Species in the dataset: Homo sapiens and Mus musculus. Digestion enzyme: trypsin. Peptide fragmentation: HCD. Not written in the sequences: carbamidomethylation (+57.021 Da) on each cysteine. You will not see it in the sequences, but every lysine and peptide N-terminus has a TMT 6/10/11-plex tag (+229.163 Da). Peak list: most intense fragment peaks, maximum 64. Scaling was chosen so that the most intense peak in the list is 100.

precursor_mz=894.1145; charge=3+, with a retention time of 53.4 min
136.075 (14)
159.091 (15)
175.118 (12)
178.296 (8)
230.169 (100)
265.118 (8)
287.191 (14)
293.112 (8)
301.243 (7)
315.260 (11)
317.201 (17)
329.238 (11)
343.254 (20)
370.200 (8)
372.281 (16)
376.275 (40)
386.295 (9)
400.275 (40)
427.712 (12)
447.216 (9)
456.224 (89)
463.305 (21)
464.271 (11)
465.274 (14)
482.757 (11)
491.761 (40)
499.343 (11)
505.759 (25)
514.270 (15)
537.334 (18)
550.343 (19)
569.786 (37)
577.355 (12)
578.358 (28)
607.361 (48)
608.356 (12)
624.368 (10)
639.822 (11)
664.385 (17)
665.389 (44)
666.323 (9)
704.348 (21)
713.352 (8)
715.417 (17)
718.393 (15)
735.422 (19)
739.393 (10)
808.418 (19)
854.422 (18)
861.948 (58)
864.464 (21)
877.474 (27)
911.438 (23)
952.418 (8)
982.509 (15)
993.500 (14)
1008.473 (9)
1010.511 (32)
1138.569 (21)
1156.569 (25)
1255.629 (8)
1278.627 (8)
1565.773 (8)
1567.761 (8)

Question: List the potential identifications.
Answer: VAHSDDGVQWTVYEEQGSSK
Certainty: very strong
Could also be: none

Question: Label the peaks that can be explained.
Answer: 376.275 [y1], 463.305 [y2], 550.343 [y3], 607.361 [y4], 735.422 [y5], 864.464 [y6], 993.500 [y7], 1156.569 [y8], 1255.629 [y9], 329.238 [b1], 400.275 [b2], 537.334 [b3], 624.368 [b4], 739.393 [b5], 370.200 [b5(2+)], 854.422 [b6], 427.712 [b6(2+)], 911.438 [b7], 456.224 [b7(2+)], 1010.511 [b8], 505.759 [b8(2+)], 1138.569 [b9], 569.786 [b9(2+)], 713.352 [b11(2+)], 718.393 [y5-NH3], 447.216 [b7-H2O(2+)], 704.348 [b11-H2O(2+)], 301.243 [a1], 372.281 [a2], 982.509 [a8], 265.118 [internal YE-CO], 293.112 [internal YE], 136.075 [imm(Y)], 159.091 [imm(W)], 230.169 [cleaved tag]

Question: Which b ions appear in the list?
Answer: b1, b2, b3, b4, b5, b6, b7, b8, b9 and b11.

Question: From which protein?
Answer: Lactadherin (Mfge8, P21956, Mus musculus), residues 399 to 418.

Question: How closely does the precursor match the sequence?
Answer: The error is +1.3 ppm, given a calculated m/z of 894.1133.